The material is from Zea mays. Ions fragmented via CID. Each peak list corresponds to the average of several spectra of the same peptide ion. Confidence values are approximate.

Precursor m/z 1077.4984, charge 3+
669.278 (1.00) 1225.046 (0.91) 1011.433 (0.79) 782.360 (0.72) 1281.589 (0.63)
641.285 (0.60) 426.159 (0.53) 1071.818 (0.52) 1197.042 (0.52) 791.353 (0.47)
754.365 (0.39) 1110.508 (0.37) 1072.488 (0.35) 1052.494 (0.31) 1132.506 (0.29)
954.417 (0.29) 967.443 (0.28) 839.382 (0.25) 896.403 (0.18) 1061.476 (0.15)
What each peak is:
791.35  y8
954.42  y9 +Y
1011.43  y10 +G
1110.51  y11 +V
1052.49  y21++
1132.51  y22++ +C(cam)
1225.05  y25++ +GGA
1281.59  y26++ +L
426.16  b3 +FYD
669.28  b6 +SGV
782.36  b7 +L
839.38  b8 +G
896.40  b9 +G
967.44  b10 +A
641.29  a6
754.37  a7
1071.82  precursor-NH3+++
Possible sequences:
#1 FYDSGVLGGAC(cam)GTDLNHAITAVGYGTANDGTR - fairly confident, 90%
Modified residues: carbamidomethylation on C11 | Cleavages seen: 11 of 31 | Stretches of unproven order: F1-D3, S4-V6, G12-A21, G25-R32